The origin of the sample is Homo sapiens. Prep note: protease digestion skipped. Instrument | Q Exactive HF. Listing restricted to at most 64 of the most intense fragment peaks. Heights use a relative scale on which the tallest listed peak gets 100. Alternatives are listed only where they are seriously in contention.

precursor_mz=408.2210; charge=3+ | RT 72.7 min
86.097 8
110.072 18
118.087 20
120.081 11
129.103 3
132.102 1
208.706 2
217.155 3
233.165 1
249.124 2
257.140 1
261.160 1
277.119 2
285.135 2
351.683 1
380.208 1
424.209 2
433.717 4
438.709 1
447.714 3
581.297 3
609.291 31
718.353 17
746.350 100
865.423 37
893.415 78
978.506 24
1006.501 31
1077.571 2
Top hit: REWHHFLVV
Match confidence: 99%
Modifications: none
Formula: C59H83N17O12
Calculated monoisotopic mass: 1221.6407 Da
Precursor error: +0.4 ppm
Bond coverage: 5 of 8
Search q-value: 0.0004
From protein: Phosphatidylethanolamine-binding protein 1 (PEBP1, P30086)
Stretches of unproven order: R1-H4
Peak assignments:
86.097 8 imm. L/I
110.072 18 imm. H
118.087 20 y1
120.081 11 imm. F
129.103 3 ?
132.102 1 ?
208.706 2 ?
217.155 3 y2
233.165 1 int. FL-28
249.124 2 ?
257.140 1 int. HF-28
261.160 1 int. FL
277.119 2 ?
285.135 2 int. HF
351.683 1 ?
380.208 1 ?
424.209 2 ?
433.717 4 ?
438.709 1 ?
447.714 3 ?
581.297 3 a4
609.291 31 b4
718.353 17 a5
746.350 100 b5
865.423 37 a6
893.415 78 b6
978.506 24 a7
1006.501 31 b7
1077.571 2 ?